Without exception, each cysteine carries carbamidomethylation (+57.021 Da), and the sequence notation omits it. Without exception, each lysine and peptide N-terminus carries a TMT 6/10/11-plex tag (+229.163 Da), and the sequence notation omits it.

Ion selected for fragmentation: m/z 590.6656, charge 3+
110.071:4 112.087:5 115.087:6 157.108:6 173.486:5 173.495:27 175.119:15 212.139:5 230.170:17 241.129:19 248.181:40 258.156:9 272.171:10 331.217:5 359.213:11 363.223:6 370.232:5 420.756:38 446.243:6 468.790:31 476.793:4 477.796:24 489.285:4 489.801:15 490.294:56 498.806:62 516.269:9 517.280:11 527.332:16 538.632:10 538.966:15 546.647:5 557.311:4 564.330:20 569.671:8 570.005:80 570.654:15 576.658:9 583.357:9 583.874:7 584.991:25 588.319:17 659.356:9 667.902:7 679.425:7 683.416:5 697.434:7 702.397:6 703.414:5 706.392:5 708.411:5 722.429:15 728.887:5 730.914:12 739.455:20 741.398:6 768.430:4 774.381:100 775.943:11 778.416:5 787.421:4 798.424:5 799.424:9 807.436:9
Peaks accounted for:
* 175.119 = y1
* 272.171 = y2
* 739.455 = y6
* 370.232 = y6++
* 498.806 = y8++
* 706.392 = y13++
* 359.213 = b1
* 446.243 = b2
* 517.280 = b3
* 588.319 = b4
* 659.356 = b5
* 774.381 = b6
* 516.269 = b8++
* 157.108 = y1-H2O
* 722.429 = y6-NH3
* 489.801 = y8-H2O++
* 490.294 = y8-NH3++
* 741.398 = b12-NH3++
* 331.217 = a1
* 489.285 = a3
* 584.991 = precursor-NH3+++
* 258.156 = internal-TR
* 112.087 = R-NH3 immonium
* 230.170 = tag ion
Possible peptides:
- ESAAADTRPTIRPR: 0.99
Precursor error: +0.2 ppm

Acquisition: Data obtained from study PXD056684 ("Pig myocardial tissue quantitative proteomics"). Organism: Sus scrofa domesticus. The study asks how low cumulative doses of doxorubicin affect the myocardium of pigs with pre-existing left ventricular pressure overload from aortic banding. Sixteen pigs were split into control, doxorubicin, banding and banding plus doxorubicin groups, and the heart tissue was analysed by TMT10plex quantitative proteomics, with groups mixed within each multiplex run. Sample conditions: strain: Large White; material: myocardial tissue. The peptides result from digestion with trypsin. These are HCD spectra acquired on Orbitrap Fusion.